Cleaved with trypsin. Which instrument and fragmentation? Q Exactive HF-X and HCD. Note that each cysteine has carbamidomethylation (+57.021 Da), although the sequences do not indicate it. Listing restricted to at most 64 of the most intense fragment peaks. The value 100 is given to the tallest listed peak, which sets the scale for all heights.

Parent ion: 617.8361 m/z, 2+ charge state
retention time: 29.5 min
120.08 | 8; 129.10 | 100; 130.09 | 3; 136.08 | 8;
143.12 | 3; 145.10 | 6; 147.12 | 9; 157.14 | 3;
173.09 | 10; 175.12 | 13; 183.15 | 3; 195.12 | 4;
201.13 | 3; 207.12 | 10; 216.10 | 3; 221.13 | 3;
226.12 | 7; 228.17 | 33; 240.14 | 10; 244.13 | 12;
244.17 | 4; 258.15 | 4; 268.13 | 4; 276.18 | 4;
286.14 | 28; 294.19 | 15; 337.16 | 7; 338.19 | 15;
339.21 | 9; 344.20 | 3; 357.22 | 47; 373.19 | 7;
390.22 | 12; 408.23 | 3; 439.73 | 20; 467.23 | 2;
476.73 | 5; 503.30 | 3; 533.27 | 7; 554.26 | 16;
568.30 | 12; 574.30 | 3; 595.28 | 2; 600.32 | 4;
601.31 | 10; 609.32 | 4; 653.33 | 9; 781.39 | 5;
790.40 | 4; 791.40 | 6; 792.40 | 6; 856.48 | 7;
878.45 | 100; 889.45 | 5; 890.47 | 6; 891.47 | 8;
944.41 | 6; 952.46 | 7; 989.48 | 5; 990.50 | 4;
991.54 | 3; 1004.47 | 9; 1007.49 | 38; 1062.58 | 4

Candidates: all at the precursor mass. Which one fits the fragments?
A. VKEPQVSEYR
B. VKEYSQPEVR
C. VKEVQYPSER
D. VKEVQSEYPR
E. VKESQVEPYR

A: VKEPQVSEYR.

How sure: very strong
Peak labels: 136.08 Y immonium; 175.12 y1; 226.12 internal PQ; 228.17 b2; 240.14 internal KE-H2O; 258.15 internal KE; 338.19 y2; 339.21 b3-H2O; 357.22 b3; 439.73 y7(2+); 467.23 y3; 554.26 y4; 568.30 y9(2+); 609.32 precursor-NH3(2+); 653.33 y5; 781.39 y6; 878.45 y7; 989.48 y8-H2O; 1007.49 y8